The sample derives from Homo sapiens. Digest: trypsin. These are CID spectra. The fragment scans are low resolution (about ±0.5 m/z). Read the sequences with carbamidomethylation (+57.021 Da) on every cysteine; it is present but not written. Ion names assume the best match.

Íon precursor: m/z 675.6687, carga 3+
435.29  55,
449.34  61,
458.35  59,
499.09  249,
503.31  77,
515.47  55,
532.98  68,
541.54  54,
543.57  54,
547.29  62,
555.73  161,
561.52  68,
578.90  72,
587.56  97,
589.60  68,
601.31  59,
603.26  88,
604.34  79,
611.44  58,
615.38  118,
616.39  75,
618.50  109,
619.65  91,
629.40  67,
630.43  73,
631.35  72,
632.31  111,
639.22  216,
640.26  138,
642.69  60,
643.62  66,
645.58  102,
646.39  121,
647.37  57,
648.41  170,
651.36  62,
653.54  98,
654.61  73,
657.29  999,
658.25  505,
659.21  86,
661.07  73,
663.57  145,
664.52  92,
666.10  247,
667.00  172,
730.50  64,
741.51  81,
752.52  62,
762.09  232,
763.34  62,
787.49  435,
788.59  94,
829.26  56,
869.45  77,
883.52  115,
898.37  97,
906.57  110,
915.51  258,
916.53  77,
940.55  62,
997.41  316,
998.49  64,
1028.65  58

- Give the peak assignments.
    503.31 y4
  730.50 y6
  787.49 y7
  915.51 y8
  458.35 y8^2
  1028.65 y9
  578.90 y10^2
  741.51 b6
  869.45 b7
  997.41 b8
  499.09 b8^2
  555.73 b9^2
  648.41 b11^2
  762.09 b13^2
  883.52 b15^2
  788.59 y7 M+1
  916.53 y8 M+1
  998.49 b8 M+1

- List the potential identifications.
  [Gln->pyro-Glu]-QNEKEEQQLQGNINELK
Estimated confidence: 0.99